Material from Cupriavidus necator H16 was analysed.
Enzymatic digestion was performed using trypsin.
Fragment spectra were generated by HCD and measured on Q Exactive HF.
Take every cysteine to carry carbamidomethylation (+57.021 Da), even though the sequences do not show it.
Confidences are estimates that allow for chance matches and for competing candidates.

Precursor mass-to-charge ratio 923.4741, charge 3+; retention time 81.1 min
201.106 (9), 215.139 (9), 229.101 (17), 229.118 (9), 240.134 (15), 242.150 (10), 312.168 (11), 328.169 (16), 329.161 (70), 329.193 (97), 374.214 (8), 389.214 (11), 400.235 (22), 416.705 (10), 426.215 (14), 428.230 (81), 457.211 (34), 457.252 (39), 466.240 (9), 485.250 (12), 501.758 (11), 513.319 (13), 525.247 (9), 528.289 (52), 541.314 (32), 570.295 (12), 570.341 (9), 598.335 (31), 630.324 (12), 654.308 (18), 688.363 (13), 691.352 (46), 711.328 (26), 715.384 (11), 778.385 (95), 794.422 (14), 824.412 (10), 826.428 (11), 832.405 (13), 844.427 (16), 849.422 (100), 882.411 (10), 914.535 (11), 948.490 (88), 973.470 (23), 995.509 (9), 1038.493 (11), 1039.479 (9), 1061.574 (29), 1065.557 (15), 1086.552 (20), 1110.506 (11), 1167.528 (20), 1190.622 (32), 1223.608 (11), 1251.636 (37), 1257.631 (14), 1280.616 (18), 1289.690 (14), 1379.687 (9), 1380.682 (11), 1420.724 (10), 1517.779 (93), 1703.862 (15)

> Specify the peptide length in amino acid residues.
26 amino acid residues.

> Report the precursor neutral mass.
2767.400 Da, which is the difference m/z − 1.00728 multiplied by 3.

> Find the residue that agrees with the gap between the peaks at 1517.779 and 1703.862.
The two peaks differ by 186.083; this matches tryptophan (W), residue mass 186.079.

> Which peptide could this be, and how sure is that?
{"AAWVIGPMPAAWPMVEIVASYAQPGR": 0.99}

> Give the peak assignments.
* 201.11 = internal PM-CO
* 229.10 = internal PM
* 229.12 = internal VE
* 240.13 = internal PAA
* 312.17 = y3-NH3
* 328.17 = internal PMV
* 329.16 = b3
* 329.19 = y3
* 400.24 = a4
* 416.71 = y8-NH3^2+
* 426.22 = internal PAAW
* 428.23 = b4
* 457.21 = internal PMVE
* 457.25 = y4
* 466.24 = y9-NH3^2+
* 513.32 = a5
* 528.29 = y5
* 541.31 = b5
* 570.30 = internal PMVEI
* 570.34 = a6
* 598.34 = b6
* 654.31 = internal PMPAAW
* 691.35 = y6
* 778.39 = y7
* 826.43 = b8
* 849.42 = y8
* 948.49 = y9
* 1061.57 = y10
* 1065.56 = b11
* 1190.62 = y11
* 1251.64 = b12
* 1289.69 = y12
* 1420.72 = y13
* 1517.78 = y14
* 1703.86 = y15

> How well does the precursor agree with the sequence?
The theoretical value, m/z 923.4732, yields a relative error of +1.0 ppm.

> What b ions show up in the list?
b3, b4, b5, b6, b8, b11 and b12.